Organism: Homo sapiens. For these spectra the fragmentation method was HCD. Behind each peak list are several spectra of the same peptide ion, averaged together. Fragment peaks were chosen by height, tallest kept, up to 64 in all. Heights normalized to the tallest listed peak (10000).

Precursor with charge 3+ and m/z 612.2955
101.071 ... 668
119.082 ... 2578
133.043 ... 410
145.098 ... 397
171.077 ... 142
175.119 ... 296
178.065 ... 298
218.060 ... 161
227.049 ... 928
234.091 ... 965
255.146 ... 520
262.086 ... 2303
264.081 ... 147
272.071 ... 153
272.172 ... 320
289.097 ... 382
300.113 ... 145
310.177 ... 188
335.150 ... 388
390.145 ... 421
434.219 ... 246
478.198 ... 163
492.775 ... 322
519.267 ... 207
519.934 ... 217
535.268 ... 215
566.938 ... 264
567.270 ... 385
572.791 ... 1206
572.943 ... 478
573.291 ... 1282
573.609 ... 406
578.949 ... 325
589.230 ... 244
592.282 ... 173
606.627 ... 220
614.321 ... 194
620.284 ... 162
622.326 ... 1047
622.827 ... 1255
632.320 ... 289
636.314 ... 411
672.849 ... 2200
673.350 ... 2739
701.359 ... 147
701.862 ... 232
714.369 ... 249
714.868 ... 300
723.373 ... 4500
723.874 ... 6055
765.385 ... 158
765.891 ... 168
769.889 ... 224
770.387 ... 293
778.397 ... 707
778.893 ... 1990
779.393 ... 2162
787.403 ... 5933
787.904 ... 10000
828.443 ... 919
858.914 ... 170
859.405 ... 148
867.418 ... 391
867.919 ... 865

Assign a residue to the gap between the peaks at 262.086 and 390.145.
Peak-to-peak difference 128.059; matches glutamine (Q), residue mass 128.059.

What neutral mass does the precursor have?
With 1.00728 as the proton mass, (m/z − 1.00728) × 3 = 1833.865 Da.

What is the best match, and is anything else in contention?
TC(+57.02)QTTVC(+57.02)RPVTC(+57.02)VPR
Match confidence: 99%

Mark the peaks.
101.071 [immonium Q]; 133.043 [immonium C(cam)]; 175.119 [y1]; 234.091 [a2]; 255.146 [y2-NH3]; 262.086 [b2]; 272.172 [y2]; 289.097 [C(+57.02)Q internal]; 390.145 [b3]; 492.775 [y8++]; 572.791 [y9++]; 573.291 [y9++ iso1]; 606.627 [prec-NH3+++]; 622.326 [y10++]; 622.827 [y10++ iso1]; 632.320 [y5]; 672.849 [y11++]; 673.350 [y11++ iso1]; 723.373 [y12++]; 723.874 [y12++ iso1]; 778.397 [y13-H2O++]; 778.893 [y13-NH3++]; 779.393 [y13-NH3++ iso1]; 787.403 [y13++]; 787.904 [y13++ iso1]; 828.443 [y7]; 867.418 [y14++]

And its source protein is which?
Keratin-associated protein 2-1 (KRTAP2-1, Q9BYU5), residues 35 to 49; the same sequence is also encoded elsewhere (other genes: 3).

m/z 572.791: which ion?
m/z 572.791 is y9++: the last 9 residues (CRPVTCVPR), charge 2+.

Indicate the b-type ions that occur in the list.
b2 and b3.